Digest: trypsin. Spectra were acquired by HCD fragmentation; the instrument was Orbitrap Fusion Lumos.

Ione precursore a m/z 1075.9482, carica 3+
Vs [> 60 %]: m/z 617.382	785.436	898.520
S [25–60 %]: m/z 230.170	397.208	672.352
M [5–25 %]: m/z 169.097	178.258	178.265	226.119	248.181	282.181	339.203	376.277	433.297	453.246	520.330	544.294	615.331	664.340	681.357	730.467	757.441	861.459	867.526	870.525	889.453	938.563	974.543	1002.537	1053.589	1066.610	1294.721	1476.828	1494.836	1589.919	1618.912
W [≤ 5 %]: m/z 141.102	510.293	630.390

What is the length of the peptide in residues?
The peptide has 28 residues.

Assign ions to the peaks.
376.277 [y(1)+] | 433.297 [y(2)+] | 520.330 [y(3)+] | 617.382 [y(4)+] | 730.467 [y(5)+] | 867.526 [y(6)+] | 938.563 [y(7)+] | 1053.589 [y(8)+] | 1618.912 [y(13)+] | 544.294 [b(4)+] | 615.331 [b(5)+] | 672.352 [b(6)+] | 785.436 [b(7)+] | 898.520 [b(8)+] | 1066.610 [b(10)+] | 1294.721 [b(12)+] | 1494.836 [b(14)+] | 1476.828 [b(14)-H2O+] | 1589.919 [b(15)-H2O+] | 757.441 [a(7)+] | 870.525 [a(8)+] | 141.102 [internal PA-CO] | 169.097 [internal PA] | 226.119 [internal PQ] | 282.181 [internal LPA] | 339.203 [internal IPQ] | 397.208 [internal PALD] | 453.246 [internal PQLN] | 510.293 [internal PALDL] | 681.357 [internal PQLNLD] | 230.170 [intact tag]

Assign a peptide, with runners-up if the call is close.
[TMT6plex]-GAGEAGLLPALDLSIPQLNLDAHLPSGK[TMT6plex] (confidence 0.99)

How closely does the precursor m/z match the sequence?
The mass error is +1.6 ppm, as the calculated m/z is 1075.9464.

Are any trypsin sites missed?
There are none.

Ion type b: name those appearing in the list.
b4, b5, b6, b7, b8, b10, b12 and b14.

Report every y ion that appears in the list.
y1, y2, y3, y4, y5, y6, y7, y8 and y13.